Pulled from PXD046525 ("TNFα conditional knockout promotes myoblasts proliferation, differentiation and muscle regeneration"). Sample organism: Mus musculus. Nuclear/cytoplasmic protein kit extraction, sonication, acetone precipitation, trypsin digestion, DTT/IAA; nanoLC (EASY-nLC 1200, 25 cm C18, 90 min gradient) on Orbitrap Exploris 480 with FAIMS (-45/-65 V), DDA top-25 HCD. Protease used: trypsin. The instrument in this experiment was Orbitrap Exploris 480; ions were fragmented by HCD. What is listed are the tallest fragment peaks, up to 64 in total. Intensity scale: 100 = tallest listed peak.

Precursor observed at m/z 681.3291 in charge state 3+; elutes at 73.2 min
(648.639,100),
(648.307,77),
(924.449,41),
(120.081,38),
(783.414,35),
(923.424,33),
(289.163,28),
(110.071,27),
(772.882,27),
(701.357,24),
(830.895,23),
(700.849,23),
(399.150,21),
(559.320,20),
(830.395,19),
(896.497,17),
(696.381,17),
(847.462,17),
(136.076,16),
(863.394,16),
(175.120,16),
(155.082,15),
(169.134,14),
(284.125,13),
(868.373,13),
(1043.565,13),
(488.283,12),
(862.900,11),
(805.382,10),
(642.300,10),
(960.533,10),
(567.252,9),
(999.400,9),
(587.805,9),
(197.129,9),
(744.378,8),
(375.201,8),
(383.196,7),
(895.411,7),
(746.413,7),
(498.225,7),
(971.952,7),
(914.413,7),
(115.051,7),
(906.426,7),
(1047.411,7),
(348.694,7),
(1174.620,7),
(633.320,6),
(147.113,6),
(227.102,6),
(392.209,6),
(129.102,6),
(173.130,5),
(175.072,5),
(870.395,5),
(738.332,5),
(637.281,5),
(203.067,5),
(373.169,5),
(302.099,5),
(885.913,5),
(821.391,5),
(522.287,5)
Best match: VPGEN(deam)GSPEMFLSHALAER [0.99]
Modifications: deamidation on N5; Monoisotopic mass: 2040.9575 Da; Precursor mass error: +3.9 ppm; Explained intensity: 73%; Protein match: Zinc fingers and homeoboxes protein 3 (Zhx3, Q8C0Q2); Residues: 697-715; Organism: Mus musculus; Measured neutral mass: 2040.965 Da
Assigned peaks:
  110.071 H immonium
  120.081 F immonium
  155.082 internal PG
  169.134 a2+
  175.120 y1+
  197.129 b2+
  227.102 internal PE
  284.125 internal PGE
  302.099 internal GEN(deam)
  348.694 y6++
  375.201 y3+
  383.196 b4+
  392.209 y7++
  399.150 internal PGEN(deam)
  488.283 y4+
  498.225 b5+
  522.287 y9++
  559.320 y5+
  587.805 y10++
  648.307 y18+++
  648.639 y18+++ isotope
  696.381 y6+
  700.849 y12++
  701.357 y12++ isotope
  744.378 y13++
  772.882 y14++
  783.414 y7+
  821.391 y15-H2O++
  830.395 y15++
  830.895 y15++ isotope
  868.373 b9+
  885.913 y16-H2O++
  896.497 y8+
  914.413 y17-H2O++
  923.424 y17++
  971.952 y18++
  999.400 b10+
  1043.565 y9+
  1174.620 y10+